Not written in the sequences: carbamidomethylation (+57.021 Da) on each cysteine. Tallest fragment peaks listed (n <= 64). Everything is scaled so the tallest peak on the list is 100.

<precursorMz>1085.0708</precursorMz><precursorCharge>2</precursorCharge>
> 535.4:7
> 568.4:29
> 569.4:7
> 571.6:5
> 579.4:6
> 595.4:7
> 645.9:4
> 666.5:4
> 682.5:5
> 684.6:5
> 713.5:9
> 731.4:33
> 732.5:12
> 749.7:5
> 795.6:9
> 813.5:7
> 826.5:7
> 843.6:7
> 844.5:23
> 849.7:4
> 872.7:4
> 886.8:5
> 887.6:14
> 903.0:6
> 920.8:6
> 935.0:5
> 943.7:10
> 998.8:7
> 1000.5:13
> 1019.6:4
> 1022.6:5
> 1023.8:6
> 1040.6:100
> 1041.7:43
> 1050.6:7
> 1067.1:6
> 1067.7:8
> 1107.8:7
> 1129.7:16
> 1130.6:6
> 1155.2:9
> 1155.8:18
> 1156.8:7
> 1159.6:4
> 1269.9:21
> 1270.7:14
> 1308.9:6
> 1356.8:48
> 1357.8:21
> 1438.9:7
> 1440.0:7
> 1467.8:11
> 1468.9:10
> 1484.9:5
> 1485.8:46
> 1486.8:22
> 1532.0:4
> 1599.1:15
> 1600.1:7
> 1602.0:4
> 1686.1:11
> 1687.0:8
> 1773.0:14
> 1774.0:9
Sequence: GLLLSSIESNDPVLYFEHK[Label:13C(6)15N(2)]
Confidence in the match: 0.99
Modified residues: a heavy SILAC label on K19
Precursor mass error: +1.2 ppm
Species: Staphylococcus aureus
Measured neutral mass: 2168.127 Da
Order not fixed by the main ion series: G1-L4, P12-V13, F16-K19
Interpreted peaks:
> 535.4:7 <n/a>
> 568.4:29 <y4>
> 569.4:7 <y4 isotope>
> 571.6:5 <b6>
> 579.4:6 <n/a>
> 595.4:7 <n/a>
> 645.9:4 <n/a>
> 666.5:4 <b7-H2O>
> 682.5:5 <n/a>
> 684.6:5 <b7>
> 713.5:9 <y5-H2O>
> 731.4:33 <y5>
> 732.5:12 <y5 isotope>
> 749.7:5 <n/a>
> 795.6:9 <b8-H2O>
> 813.5:7 <b8>
> 826.5:7 <y6-H2O>
> 843.6:7 <y14^2+>
> 844.5:23 <y6>
> 849.7:4 <n/a>
> 872.7:4 <a9>
> 886.8:5 <n/a>
> 887.6:14 <n/a>
> 903.0:6 <n/a>
> 920.8:6 <n/a>
> 935.0:5 <n/a>
> 943.7:10 <y7 or y16^2+>
> 998.8:7 <n/a>
> 1000.5:13 <n/a>
> 1019.6:4 <n/a>
> 1022.6:5 <y8-H2O>
> 1023.8:6 <n/a>
> 1040.6:100 <y8>
> 1041.7:43 <y8 isotope>
> 1050.6:7 <n/a>
> 1067.1:6 <n/a>
> 1067.7:8 <n/a>
> 1107.8:7 <n/a>
> 1129.7:16 <b11>
> 1130.6:6 <b11 isotope>
> 1155.2:9 <n/a>
> 1155.8:18 <y9>
> 1156.8:7 <y9 isotope>
> 1159.6:4 <n/a>
> 1269.9:21 <y10>
> 1270.7:14 <y10 isotope>
> 1308.9:6 <b13-NH3>
> 1356.8:48 <y11>
> 1357.8:21 <y11 isotope>
> 1438.9:7 <b14>
> 1440.0:7 <b14 isotope>
> 1467.8:11 <y12-H2O>
> 1468.9:10 <y12-H2O isotope>
> 1484.9:5 <n/a>
> 1485.8:46 <y12>
> 1486.8:22 <y12 isotope>
> 1532.0:4 <n/a>
> 1599.1:15 <y13>
> 1600.1:7 <y13 isotope>
> 1602.0:4 <b15>
> 1686.1:11 <y14>
> 1687.0:8 <y14 isotope>
> 1773.0:14 <y15>
> 1774.0:9 <y15 isotope>

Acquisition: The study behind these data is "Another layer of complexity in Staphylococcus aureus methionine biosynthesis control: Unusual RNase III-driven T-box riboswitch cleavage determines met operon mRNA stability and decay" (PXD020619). Source species: Staphylococcus aureus subsp. aureus str. Newman. Proteolytic enzyme: trypsin. Fragmentation technique: CID. MS2 resolution: low (0.5 m/z tolerance).